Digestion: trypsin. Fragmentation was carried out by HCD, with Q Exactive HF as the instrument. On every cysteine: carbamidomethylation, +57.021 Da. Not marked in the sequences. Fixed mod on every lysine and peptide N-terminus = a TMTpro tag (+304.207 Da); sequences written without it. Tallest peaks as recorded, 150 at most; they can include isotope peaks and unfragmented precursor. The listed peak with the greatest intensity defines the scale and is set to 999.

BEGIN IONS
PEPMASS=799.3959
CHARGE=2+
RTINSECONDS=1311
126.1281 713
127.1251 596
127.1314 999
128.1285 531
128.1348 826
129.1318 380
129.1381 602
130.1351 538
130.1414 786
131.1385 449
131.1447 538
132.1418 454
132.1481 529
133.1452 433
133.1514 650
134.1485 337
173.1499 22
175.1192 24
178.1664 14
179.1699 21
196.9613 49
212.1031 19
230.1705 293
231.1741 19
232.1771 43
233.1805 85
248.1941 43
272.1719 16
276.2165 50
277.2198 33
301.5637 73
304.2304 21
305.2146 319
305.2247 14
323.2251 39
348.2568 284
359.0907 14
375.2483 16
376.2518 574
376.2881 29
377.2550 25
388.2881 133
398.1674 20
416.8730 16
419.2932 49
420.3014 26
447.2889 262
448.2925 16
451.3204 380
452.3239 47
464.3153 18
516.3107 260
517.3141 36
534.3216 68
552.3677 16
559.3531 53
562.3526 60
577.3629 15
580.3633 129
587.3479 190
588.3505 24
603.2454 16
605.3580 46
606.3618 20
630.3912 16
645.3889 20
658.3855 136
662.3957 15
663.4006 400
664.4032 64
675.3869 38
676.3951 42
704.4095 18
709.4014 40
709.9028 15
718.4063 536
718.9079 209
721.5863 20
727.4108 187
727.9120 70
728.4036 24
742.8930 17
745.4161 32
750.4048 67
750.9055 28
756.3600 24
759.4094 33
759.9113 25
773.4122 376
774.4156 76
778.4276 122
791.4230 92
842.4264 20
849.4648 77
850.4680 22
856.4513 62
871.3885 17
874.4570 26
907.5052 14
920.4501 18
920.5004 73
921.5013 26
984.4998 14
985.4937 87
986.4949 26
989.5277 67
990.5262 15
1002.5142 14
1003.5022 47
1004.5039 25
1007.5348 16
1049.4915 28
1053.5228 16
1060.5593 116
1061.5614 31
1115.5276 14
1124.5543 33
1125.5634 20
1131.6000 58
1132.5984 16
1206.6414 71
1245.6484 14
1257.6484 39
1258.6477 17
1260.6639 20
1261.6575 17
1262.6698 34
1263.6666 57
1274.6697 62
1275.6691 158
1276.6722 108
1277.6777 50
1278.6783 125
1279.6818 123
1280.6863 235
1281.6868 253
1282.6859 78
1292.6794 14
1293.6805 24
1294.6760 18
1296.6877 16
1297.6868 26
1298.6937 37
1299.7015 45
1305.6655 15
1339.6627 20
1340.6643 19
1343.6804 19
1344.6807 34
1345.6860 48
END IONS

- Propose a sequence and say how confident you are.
  AAS(ph)AADM(ox)EK
Assignment confidence: 99%

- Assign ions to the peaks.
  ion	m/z
tag reporter	127.1314
tag reporter	128.1348
tag reporter	130.1414
tag reporter	126.1281
tag reporter	133.1514
tag reporter	129.1381
tag reporter	127.1251
b1	376.2518
tag reporter	130.1351
tag reporter	131.1447
tag reporter	128.1285
tag reporter	132.1481
tag reporter	132.1418
tag reporter	131.1385
tag reporter	133.1452
y3-64	663.4006
y1	451.3204
tag reporter	129.1318
b6-98	773.4122
tag reporter	134.1485
cleaved tag	305.2146
a1	348.2568
b2	447.2889
b3-98	516.3107
b4-98	587.3479
b5-98	658.3855
y2	580.3633
y4-64	778.4276
y5-64	849.4648
b6-98 iso1	774.4156
y6-64	920.5004
parent-98(2+)	750.4048
y3-64 iso1	664.4032
y2-18	562.3526
a2	419.2932
y1 iso1	452.3239
b3-98 iso1	517.3141
y8-98	1124.5543
parent-98(2+) iso1	750.9055
b8-98	1049.4915
y6-64 iso1	921.5013
b1 iso1	377.2550
b4-98 iso1	588.3505
b5	756.3600
y5-64 iso1	850.4680
y8-98 iso1	1125.5634
y4	842.4264
b7-98	920.4501
b6	871.3885
y7-98	1053.5228
b2 iso1	448.2925
y6	984.4998